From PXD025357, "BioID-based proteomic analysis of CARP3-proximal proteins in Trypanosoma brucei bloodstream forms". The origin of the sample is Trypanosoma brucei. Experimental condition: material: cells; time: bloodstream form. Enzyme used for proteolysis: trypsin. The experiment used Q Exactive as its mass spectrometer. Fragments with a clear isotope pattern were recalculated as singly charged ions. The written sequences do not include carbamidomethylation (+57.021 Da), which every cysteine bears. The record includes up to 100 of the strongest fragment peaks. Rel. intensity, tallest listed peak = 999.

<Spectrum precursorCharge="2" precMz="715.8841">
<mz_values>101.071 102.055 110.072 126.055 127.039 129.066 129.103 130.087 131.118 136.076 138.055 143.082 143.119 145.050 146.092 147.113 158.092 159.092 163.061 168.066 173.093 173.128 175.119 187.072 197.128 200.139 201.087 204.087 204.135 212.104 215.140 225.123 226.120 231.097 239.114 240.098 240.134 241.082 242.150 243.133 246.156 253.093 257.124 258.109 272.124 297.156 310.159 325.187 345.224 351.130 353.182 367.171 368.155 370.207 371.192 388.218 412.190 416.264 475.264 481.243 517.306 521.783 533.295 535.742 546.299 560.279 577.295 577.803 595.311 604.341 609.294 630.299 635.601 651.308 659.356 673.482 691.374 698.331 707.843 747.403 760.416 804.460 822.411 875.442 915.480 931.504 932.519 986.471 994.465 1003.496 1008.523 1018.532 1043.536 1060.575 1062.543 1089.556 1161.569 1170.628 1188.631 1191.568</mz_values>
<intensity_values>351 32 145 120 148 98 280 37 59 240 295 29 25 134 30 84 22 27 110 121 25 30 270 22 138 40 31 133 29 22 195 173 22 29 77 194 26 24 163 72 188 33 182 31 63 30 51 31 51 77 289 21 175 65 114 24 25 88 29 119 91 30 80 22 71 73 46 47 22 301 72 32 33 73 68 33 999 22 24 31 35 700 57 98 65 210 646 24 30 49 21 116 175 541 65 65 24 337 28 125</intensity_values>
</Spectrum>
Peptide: ELQQQLSSTAVAR
Probability correct: 99%
Mods: none; Taxon: Trypanosoma brucei; Neutral mass: 1429.754 Da
Peak labels:
| m/z | ion |
|---|---|
| 101.071 | imm Q |
| 102.055 | a1 |
| 158.092 | y1-NH3 |
| 173.093 | int(TA) |
| 175.119 | y1 |
| 215.140 | a2 |
| 225.123 | b2-H2O |
| 242.150 | int(LQ) |
| 243.133 | b2 |
| 246.156 | y2 |
| 257.124 | int(QQ) |
| 345.224 | y3 |
| 353.182 | b3-H2O |
| 370.207 | int(LQQ) |
| 371.192 | b3 |
| 416.264 | y4 |
| 481.243 | b4-H2O |
| 517.306 | y5 |
| 521.783 | y10-H2O++ |
| 604.341 | y6 |
| 609.294 | b5-H2O |
| 691.374 | y7 |
| 804.460 | y8 |
| 915.480 | y9-NH3 |
| 932.519 | y9 |
| 1043.536 | y10-NH3 |
| 1060.575 | y10 |
| 1170.628 | y11-H2O |
| 1188.631 | y11 |